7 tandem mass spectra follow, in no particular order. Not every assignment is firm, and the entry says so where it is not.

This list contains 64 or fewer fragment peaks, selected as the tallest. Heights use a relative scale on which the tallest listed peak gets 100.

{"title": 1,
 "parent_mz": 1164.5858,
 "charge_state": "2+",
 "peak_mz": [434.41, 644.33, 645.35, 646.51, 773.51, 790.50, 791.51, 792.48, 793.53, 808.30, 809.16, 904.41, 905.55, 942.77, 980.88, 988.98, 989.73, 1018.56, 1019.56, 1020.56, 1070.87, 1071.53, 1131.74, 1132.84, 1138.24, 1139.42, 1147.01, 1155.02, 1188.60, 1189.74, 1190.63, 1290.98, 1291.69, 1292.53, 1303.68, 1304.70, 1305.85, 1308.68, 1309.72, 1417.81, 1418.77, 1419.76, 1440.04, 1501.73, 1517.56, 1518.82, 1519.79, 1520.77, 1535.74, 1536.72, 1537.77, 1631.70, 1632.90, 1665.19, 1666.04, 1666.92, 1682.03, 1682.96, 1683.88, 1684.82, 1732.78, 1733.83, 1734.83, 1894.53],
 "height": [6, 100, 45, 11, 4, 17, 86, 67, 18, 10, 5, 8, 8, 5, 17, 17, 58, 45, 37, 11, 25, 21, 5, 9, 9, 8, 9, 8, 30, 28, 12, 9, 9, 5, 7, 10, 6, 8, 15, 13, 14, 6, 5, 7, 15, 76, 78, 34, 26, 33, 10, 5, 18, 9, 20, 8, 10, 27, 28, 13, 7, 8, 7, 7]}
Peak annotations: y4 at 434.41, y6 at 644.33, y6 M+1 at 645.35, y7-H2O at 773.51, b7-H2O at 790.50, y7 at 791.51, b7 at 808.30, b7 M+1 at 809.16, y8 at 904.41, y18++ at 988.98, y9 at 1018.56, y9 M+1 at 1019.56, y19++ at 1070.87, y10 at 1131.74, y11 at 1188.60, y11 M+1 at 1189.74, b12-NH3 at 1291.69, b12-NH3 M+1 at 1292.53, y12 at 1303.68, b12 at 1308.68, y13 at 1417.81, y13 M+1 at 1418.77, y14-NH3 at 1501.73, y14 at 1518.82, y14 M+1 at 1519.79, b14 at 1535.74, y16 at 1732.78, y16 M+1 at 1733.83
Proposed peptide: GEYPFTITNDGINIFPLGAMR via the M+2 peak
ID confidence: 75%
Not ruled out: GEYPFTITN(deam)DGINIFPLGAMR via the M+1 peak, 20%
Either deamidation, or the instrument picked a heavier isotope.

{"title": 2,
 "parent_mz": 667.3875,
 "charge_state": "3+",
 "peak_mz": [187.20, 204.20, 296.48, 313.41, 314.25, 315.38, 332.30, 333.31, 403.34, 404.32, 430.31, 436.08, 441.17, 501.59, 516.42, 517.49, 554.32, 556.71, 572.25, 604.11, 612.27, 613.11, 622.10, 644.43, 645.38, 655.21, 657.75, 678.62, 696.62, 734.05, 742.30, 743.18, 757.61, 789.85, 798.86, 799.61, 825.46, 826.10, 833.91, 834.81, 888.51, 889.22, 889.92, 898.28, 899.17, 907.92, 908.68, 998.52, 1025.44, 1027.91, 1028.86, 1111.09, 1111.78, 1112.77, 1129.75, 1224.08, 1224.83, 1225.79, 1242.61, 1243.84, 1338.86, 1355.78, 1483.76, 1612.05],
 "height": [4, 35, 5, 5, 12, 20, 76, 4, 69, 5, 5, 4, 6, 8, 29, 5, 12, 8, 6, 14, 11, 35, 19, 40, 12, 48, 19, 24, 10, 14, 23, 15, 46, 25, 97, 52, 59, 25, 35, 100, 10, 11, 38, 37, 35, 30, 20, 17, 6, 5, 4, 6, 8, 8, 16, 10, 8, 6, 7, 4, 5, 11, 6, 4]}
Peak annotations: y2 at 204.20, y3-H2O at 314.25, y3 at 332.30, y4 at 403.34, y4 M+1 at 404.32, b5 at 430.31, y8++ at 436.08, y5 at 516.42, y5 M+1 at 517.49, b7-H2O at 554.32, b7 at 572.25, b13-H2O++ at 613.11, b13++ at 622.10, y6 at 644.43, y6 M+1 at 645.38, y12++ at 657.75, b14++ at 678.62, b15++ at 742.30, y7 at 757.61, b16++ at 798.86, b17-H2O++ at 825.46, b17++ at 834.81, b18-H2O++ at 889.92, y18++ at 907.92, b12-H2O at 1111.78, b12 at 1129.75, b14 at 1355.78
Proposed peptide: LATSGAALLTETLIQLAQGK via the M+1 peak
ID confidence: 99%
Not ruled out: none close

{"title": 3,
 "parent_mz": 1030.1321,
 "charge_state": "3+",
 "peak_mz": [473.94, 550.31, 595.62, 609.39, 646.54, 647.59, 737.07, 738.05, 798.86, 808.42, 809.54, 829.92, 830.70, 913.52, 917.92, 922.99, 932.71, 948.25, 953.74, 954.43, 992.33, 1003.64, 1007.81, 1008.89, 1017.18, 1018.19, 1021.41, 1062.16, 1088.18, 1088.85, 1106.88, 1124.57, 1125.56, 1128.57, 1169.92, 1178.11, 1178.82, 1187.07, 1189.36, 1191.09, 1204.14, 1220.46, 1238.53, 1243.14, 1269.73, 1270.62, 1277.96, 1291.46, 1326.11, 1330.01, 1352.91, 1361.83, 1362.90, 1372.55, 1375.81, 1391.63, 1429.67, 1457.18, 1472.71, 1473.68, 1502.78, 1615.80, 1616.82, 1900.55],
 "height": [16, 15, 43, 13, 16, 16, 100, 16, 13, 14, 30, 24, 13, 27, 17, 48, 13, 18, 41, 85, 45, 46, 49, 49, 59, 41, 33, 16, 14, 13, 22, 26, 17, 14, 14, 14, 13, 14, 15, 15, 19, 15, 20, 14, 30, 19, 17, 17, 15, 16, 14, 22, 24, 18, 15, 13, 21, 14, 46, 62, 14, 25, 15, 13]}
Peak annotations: y8++ at 473.94, b5 at 550.31, y10++ at 595.62, y6 at 646.54, y13++ at 737.07, b13++ at 808.42, y7 at 809.54, y14++ at 829.92, b8 at 913.52, y15++ at 922.99, y9 at 1003.64, y18++ at 1088.18, b10 at 1128.57, y20-H2O++ at 1187.07, y21++ at 1269.73, y22++ or b23-H2O++ at 1326.11, y23-H2O++ at 1352.91, y23++ at 1361.83, y12 at 1375.81, b12 at 1429.67, b25++ at 1457.18, y13 at 1472.71, b13 at 1615.80, b13 M+1 at 1616.82
Proposed peptide: DLHALM(ox)TDSQDWWPADWGHYGGLMIR via the M+1 peak
ID confidence: 99%
Not ruled out: none close

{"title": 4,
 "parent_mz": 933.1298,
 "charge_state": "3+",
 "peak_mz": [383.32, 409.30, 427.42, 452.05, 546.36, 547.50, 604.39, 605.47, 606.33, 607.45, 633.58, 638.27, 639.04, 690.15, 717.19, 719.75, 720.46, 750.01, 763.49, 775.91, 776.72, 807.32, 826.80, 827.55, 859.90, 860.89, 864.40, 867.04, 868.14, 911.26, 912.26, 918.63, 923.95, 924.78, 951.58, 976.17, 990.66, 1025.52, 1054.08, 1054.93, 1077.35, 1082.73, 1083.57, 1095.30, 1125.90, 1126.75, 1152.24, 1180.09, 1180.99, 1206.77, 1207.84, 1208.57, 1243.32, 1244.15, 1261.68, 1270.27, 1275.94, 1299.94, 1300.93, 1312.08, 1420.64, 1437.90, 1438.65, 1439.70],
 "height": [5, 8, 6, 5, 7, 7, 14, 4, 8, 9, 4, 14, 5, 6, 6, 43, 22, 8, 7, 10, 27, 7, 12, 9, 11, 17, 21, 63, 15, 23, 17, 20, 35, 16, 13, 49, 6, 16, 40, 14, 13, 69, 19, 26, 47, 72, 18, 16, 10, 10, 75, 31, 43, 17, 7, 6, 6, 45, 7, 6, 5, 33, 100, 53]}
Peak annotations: b4 at 383.32, y7++ at 452.05, b5 at 546.36, b6 at 633.58, y10++ at 638.27, y23+++ at 867.04, y15++ at 918.63, y16++ at 976.17, y17++ at 1025.52, y18++ at 1054.08, y19++ at 1082.73, y20++ at 1125.90, y21++ at 1207.84, y22++ at 1243.32, y23++ at 1299.94
Proposed peptide: VVLAYSGGVDTSVC(cam)IPYLM(ox)HEWGVK via the M+1 peak
ID confidence: 95%
Not ruled out: none close

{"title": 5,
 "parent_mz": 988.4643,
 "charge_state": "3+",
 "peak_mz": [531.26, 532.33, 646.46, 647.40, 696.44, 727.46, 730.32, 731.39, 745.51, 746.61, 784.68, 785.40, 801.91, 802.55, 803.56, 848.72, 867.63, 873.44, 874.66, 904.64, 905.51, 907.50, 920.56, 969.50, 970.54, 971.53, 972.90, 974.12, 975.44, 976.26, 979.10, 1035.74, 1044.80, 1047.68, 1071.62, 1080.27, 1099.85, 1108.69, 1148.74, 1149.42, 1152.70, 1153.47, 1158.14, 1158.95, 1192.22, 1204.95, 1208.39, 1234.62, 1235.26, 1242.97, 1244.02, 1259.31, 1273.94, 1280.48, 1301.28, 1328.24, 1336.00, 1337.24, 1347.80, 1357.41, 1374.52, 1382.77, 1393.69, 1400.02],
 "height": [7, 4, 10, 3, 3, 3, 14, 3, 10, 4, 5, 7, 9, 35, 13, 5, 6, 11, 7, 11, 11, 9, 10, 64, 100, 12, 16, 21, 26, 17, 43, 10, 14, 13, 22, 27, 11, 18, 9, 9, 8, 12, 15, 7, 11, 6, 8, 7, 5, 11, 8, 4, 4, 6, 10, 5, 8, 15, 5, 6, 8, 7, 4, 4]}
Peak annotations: y4 at 531.26, y5 at 646.46, y5 M+1 at 647.40, y12++ at 696.44, y6-H2O at 727.46, y6 at 745.51, y6 M+1 at 746.61, y7 at 802.55, y7 M+1 at 803.56, y8 at 873.44, y16++ at 904.64, b8-H2O at 920.56, y9-NH3 at 969.50, b18-H2O++ at 979.10, b19-H2O++ at 1035.74, b19++ at 1044.80, y20++ at 1047.68, b20++ at 1080.27, y10 or b21-H2O++ at 1099.85, b21++ at 1108.69, b11 or y22++ at 1153.47, b22++ at 1158.14, b26++ at 1393.69
Proposed peptide: MVTYC(cam)LVAGGTGPM(ox)DEYLIAGVDEINR via the M+3 peak
ID confidence: 80%
Not ruled out: M(ox)VTYC(cam)LVAGGTGPMDEYLIAGVDEINR via the M+3 peak, 10%
Same sequence; the site is what is uncertain.

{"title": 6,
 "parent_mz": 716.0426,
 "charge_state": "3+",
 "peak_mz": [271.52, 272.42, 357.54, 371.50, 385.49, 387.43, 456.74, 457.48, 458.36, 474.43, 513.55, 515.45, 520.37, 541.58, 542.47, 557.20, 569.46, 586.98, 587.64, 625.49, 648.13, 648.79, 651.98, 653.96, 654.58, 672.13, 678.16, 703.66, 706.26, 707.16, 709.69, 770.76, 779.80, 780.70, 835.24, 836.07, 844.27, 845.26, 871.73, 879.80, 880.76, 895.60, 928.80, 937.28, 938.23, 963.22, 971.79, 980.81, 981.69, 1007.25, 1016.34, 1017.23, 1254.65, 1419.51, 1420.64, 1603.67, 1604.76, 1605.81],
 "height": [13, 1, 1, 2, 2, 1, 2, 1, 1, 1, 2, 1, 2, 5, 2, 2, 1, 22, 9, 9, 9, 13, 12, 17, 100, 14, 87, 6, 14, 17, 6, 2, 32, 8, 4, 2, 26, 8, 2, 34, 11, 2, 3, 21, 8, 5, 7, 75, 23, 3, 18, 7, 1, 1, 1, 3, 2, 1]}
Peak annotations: y4++ at 271.52, y8++ at 456.74, y4 at 541.58, y4 M+1 at 542.47, y10++ or y15+++ at 586.98, b16+++ at 587.64, y17-H2O+++ at 648.13, y17+++ at 653.96, y18+++ at 678.16, y12-H2O++ at 706.26, precursor-H2O+++ at 709.69, y13++ at 779.80, y14++ at 844.27, y15++ at 879.80, y16++ or b17++ at 937.28, y17++ at 980.81, y18-H2O++ at 1007.25, y18++ at 1016.34, b15 at 1603.67, b15 M+1 at 1604.76
Proposed peptide: IASDAEKQEFLAQGDRLPR via the M+2 peak
ID confidence: 85%
Not ruled out: IASDAEKQEFLAQ(deam)GDRLPR via the M+1 peak, 10%
Either deamidation, or the instrument picked a heavier isotope.

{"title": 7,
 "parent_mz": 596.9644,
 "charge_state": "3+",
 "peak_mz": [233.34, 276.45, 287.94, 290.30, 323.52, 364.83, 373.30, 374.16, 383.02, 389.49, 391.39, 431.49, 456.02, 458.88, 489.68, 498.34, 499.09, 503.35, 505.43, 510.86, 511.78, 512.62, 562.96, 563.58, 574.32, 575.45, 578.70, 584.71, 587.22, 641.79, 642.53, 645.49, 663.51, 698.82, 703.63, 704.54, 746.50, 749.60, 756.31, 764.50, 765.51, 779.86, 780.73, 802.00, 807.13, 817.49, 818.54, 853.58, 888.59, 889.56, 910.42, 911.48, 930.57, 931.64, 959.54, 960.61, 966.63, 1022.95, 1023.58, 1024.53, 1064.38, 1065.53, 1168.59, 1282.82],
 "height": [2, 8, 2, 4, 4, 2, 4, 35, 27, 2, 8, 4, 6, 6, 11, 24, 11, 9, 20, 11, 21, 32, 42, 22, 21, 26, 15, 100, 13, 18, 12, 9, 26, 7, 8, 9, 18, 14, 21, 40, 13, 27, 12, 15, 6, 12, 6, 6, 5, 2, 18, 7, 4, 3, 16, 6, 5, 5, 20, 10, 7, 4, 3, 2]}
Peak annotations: y2 at 290.30, y3-H2O at 373.30, y7++ at 383.02, y3 at 391.39, b9++ at 456.02, y9-H2O++ at 458.88, b10-H2O++ at 503.35, y4 at 505.43, b10++ at 512.62, b11++ at 562.96, y5-H2O at 574.32, y5-NH3 at 575.45, b13++ at 641.79, y6-H2O at 645.49, y6 at 663.51, b14++ at 698.82, y7-H2O at 746.50, b15++ at 749.60, y7 at 764.50, y7 M+1 at 765.51, b16++ at 807.13, b8 at 853.58, b9 at 910.42, b9 M+1 at 911.48, b10 at 1023.58, b10 M+1 at 1024.53, b13 at 1282.82
Proposed peptide: SVVHMIADGITASNTDR via the M+2 peak
ID confidence: 99%
Not ruled out: none close

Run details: The study's record names Synechococcus sp. and Picosynechococcus sp. PCC 7002. APEX2 proximity labelling was used to map the thylakoid lumen proteome of the cyanobacterium Synechococcus sp. PCC 7002. Biotinylated proteins from cells expressing lumen-targeted PsbU-APEX2 were compared with those from cells expressing cytoplasmic GFP-APEX2 (two independent samples each) by label-free proteomics. Protease: trypsin. Acquired on Q Exactive HF-X. Fragment masses are of low resolution, good to about 0.5 m/z.